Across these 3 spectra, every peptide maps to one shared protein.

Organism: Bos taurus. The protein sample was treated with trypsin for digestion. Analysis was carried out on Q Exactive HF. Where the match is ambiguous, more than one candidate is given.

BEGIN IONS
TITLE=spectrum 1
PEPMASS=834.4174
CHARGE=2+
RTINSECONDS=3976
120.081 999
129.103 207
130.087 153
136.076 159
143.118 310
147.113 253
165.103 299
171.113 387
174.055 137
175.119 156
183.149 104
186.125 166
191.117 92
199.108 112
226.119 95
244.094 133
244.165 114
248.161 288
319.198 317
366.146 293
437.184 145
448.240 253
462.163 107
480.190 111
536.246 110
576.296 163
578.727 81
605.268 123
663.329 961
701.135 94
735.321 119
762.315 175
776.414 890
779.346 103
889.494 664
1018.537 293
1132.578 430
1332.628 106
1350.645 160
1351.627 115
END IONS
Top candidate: VAFW(diox)NELLSQEATK
Match confidence: high, 90%
Annotation: 120.081 [imm F]; 129.103 [y1-H2O]; 130.087 [y1-NH3]; 143.118 [a2]; 147.113 [y1]; 171.113 [b2]; 244.094 [internal NE]; 248.161 [y2]; 319.198 [y3]; 366.146 [internal FW(diox)]; 437.184 [internal AFW(diox)]; 448.240 [y4]; 462.163 [internal W(diox)NE]; 480.190 [internal FW(diox)N]; 536.246 [b4]; 576.296 [y5]; 663.329 [y6]; 762.315 [b6-NH3]; 776.414 [y7]; 779.346 [b6]; 889.494 [y8]; 1018.537 [y9]; 1132.578 [y10]; 1332.628 [b11-NH3]; 1350.645 [y11]

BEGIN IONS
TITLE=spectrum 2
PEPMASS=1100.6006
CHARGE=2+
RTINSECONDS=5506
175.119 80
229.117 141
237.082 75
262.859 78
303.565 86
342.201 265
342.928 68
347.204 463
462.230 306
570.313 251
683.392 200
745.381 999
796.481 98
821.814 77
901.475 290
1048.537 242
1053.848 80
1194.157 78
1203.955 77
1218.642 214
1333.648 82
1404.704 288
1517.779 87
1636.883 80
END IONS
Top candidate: DLLLDLIADGLFGVPSVN(deam)TAR
Match confidence: very high, 99%
Annotation: 175.119 [y1]; 229.117 [b2]; 342.201 [b3]; 347.204 [y3]; 462.230 [y4]; 570.313 [b5]; 683.392 [b6]; 745.381 [y7]; 796.481 [b7]; 901.475 [y9]; 1048.537 [y10]; 1218.642 [y12]; 1404.704 [y14]; 1517.779 [y15]

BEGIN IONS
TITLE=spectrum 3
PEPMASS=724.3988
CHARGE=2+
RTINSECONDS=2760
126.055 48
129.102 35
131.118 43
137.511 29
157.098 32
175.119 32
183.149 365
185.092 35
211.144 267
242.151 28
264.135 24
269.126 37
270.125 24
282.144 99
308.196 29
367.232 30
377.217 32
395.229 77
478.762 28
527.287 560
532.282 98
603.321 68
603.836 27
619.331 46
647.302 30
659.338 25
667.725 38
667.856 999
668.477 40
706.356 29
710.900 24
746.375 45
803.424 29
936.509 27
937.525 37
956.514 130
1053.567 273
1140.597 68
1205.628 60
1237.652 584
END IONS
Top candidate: LPPSPPIVDTAQGR
Match confidence: very high, 99%
Annotation: 157.098 [internal PS-CO]; 175.119 [y1]; 183.149 [a2]; 185.092 [internal PS]; 211.144 [b2]; 264.135 [internal PPS-H2O]; 282.144 [internal PPS]; 308.196 [b3]; 367.232 [a4]; 377.217 [b4-H2O]; 395.229 [b4]; 478.762 [y9++]; 527.287 [y10++]; 532.282 [y5]; 619.331 [y12++]; 659.338 [y13-NH3++]; 667.856 [y13++]; 746.375 [y7]; 956.514 [y9]; 1053.567 [y10]; 1140.597 [y11]; 1237.652 [y12]

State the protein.
Carboxylic ester hydrolase (BREH1, F6RL89).

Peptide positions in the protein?
LPPSPPIVDTAQGR (20-33), DLLLDLIADGLFGVPSVNTAR (415-435), VAFWNELLSQEATK (544-557).

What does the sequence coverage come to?
Of the 567 residues in the protein, the peptides cover 49, or 9%.